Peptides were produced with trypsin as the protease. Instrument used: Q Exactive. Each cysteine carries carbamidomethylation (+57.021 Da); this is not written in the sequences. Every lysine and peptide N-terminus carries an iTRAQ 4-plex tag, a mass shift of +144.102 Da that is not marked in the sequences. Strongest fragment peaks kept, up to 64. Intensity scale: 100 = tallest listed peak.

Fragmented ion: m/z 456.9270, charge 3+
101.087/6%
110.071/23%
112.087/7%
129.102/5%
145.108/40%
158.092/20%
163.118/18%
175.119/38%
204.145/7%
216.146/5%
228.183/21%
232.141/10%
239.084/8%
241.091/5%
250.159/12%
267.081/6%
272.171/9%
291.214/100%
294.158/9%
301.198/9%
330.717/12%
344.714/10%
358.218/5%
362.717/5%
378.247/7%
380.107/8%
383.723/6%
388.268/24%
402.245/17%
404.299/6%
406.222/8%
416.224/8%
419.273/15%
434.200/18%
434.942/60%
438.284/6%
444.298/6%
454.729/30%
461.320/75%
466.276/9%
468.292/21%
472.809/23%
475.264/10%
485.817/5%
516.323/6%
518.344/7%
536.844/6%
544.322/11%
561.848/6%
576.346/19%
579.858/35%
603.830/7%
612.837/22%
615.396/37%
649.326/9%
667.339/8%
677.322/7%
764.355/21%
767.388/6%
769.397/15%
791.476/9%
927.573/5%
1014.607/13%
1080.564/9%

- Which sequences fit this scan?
  SSDSKN[Deamidated]GLK (prob. 99%)

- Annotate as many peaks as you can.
  145.108 cleaved tag
204.145 a1
232.141 b1
291.214 y1
404.299 y2
434.200 b3
444.298 y3-NH3
454.729 b6++
461.320 y3
468.292 y6++
475.264 int DSK
576.346 y4

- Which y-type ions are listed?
  y1, y2, y3, y4 and y6.